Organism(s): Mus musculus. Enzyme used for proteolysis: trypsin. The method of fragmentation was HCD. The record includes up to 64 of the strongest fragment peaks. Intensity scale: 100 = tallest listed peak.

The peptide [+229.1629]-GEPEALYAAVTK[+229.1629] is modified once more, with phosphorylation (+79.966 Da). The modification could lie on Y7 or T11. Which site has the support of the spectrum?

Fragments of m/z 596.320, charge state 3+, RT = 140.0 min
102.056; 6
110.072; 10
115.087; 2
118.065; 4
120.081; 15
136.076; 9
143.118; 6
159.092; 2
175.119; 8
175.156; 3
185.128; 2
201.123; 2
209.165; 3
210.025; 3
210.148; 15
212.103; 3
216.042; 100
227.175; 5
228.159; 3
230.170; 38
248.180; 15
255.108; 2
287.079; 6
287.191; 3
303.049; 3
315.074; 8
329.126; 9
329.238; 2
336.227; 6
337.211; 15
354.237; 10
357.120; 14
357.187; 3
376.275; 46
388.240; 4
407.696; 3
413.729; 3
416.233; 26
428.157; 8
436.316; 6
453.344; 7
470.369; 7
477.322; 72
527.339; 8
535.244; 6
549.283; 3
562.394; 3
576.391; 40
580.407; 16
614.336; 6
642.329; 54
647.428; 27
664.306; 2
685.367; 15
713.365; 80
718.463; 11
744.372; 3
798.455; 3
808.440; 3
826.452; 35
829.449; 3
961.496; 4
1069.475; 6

With the modification at Y7, the peptide reads [+229.1629]-GEPEALY[+79.9663]AAVTK[+229.1629]. The ions y2 at 477.322, y3 at 576.391 and y4 at 647.428 fit Y7 and not T11.

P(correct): 0.99
Explained peaks: 102.056: imm. E | 136.076: imm. Y | 185.128: int. AL | 201.123: int. VT | 216.042: imm. Y(ph) | 230.170: tag ion | 287.079: int. Y[+79.9663]A-28 | 287.191: b1 | 315.074: int. Y[+79.9663]A | 329.126: int. LY[+79.9663]-28 | 357.120: int. LY[+79.9663] | 376.275: y1 | 388.240: a2 | 416.233: b2 | 428.157: int. ALY[+79.9663] | 477.322: y2 | 576.391: y3 | 614.336: a4 | 642.329: b4 | 647.428: y4 | 685.367: a5 | 713.365: b5 | 718.463: y5 | 798.455: a6 | 808.440: b6-18 | 826.452: b6 | 961.496: y6 | 1069.475: b7